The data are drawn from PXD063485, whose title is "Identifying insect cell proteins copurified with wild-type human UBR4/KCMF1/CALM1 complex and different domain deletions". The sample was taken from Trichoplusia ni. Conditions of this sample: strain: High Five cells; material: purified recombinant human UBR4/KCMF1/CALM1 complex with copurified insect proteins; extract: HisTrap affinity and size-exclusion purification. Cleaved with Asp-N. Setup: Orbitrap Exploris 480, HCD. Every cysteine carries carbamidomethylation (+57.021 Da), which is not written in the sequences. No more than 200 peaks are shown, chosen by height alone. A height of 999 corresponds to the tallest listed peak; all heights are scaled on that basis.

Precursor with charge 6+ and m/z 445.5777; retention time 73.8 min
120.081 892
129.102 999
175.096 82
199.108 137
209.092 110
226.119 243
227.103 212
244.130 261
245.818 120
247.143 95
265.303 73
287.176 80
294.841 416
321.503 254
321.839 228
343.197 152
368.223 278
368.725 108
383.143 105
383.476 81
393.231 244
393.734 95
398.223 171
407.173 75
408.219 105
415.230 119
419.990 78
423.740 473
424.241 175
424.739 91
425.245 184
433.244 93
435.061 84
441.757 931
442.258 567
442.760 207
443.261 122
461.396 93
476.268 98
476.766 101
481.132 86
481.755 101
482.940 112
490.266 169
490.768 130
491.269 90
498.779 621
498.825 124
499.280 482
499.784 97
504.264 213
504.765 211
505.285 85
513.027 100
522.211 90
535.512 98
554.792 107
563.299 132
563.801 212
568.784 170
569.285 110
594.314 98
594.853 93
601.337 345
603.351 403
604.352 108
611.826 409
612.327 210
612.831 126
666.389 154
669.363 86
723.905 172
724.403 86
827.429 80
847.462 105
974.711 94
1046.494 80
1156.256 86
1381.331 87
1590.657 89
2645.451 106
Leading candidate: DKVFLKDPKLFDPENPVRAHRF
Match confidence: 0.99
Precursor mass error: -2.2 ppm
Intensity explained: 60%
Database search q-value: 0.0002
Protein: 28S ribosomal protein S18c, mitochondrial (LOC113494957, A0A7E5VLY6)
Residues whose order the peaks leave open: D1-K2, K6-D7, P8-F11, V17-F22
Fragment annotation: 393.23 y6^2+, 441.76 y7^2+, 294.84 y7^3+, 498.78 y8^2+, 563.30 y9^2+, 611.83 y10^2+, 408.22 y10^3+, 244.13 b2, 343.20 b3, 490.27 b4, 603.35 b5, 423.74 b7^2+, 666.39 b11^2+, 723.91 b12^2+, 482.94 b12^3+, 669.36 y5-NH3, 433.24 y7-NH3^2+, 554.79 y9-NH3^2+, 226.12 b2-H2O, 227.10 b2-NH3, 415.23 b7-NH3^2+, 247.14 int VF, 601.34 int PKLFD, 120.08 immonium F, 393.73 y6^2+ isotope, 424.24 b7^2+ isotope, 424.74 b7^2+ 2nd isotope, 442.26 y7^2+ isotope, 442.76 y7^2+ 2nd isotope, 443.26 y7^2+ 3rd isotope, 491.27 b4 isotope, 499.28 y8^2+ isotope, 499.78 y8^2+ 2nd isotope, 604.35 b5 isotope, 612.33 y10^2+ isotope, 612.83 y10^2+ 2nd isotope, 724.40 b12^2+ isotope